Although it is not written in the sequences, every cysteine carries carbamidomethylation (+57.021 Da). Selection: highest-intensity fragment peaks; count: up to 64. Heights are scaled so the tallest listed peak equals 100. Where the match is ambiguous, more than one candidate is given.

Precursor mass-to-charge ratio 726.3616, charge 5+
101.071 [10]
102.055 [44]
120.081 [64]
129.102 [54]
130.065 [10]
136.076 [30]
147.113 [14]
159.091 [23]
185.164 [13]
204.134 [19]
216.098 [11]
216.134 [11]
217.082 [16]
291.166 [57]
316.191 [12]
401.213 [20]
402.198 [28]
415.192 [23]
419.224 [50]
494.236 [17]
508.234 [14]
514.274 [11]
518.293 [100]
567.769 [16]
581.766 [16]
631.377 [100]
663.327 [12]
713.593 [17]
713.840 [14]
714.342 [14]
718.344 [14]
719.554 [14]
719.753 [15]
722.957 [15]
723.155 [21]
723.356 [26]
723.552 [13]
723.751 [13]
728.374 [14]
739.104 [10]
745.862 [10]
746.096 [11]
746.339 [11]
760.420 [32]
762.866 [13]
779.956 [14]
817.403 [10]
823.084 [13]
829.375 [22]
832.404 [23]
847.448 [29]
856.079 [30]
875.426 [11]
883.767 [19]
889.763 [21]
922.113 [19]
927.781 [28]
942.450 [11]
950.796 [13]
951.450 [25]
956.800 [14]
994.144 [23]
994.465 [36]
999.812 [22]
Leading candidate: NRKDAEDWFFSKTEELNREVATNSELVQSGK (firm, 99%)
Modified residues: none
Molecular formula: C156H243N45O55
Calculated mass: 3626.7601 Da
Precursor mass error: +3.2 ppm
Share of listed intensity explained: 69%
Bonds covered: 16 of 30
Protein match: Keratin, type I cytoskeletal 17 (KRT17, Q04695)
Observed mass: 3626.772 Da
Order not shown by the fragments: N1-D4, A5-D7, F10-K12, T13-V20
Explained peaks: 101.071 (imm(Q)), 102.055 (imm(E)), 120.081 (imm(F)), 129.102 (y1-H2O), 147.113 (y1), 159.091 (imm(W)), 204.134 (y2), 216.098 (internal TN), 216.134 (internal SK), 217.082 (internal SE), 291.166 (y3), 316.191 (y6++), 401.213 (y4-H2O), 402.198 (y4-NH3), 415.192 (b7++), 419.224 (y4), 508.234 (b8++), 514.274 (b4), 518.293 (y5), 581.766 (b9++), 631.377 (y6), 722.957 (p-NH3^5), 723.155 (p-NH3^5 M+1), 723.356 (p-NH3^5 M+2), 723.552 (p-NH3^5 M+3), 760.420 (y7), 762.866 (b12++), 829.375 (b7), 832.404 (b20+++), 847.448 (y8), 856.079 (b21+++), 889.763 (b22+++), 927.781 (b23+++), 956.800 (b24+++), 999.812 (b25+++)

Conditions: Sample from Homo sapiens. Proteins were digested with trypsin. Peptides were fragmented with HCD.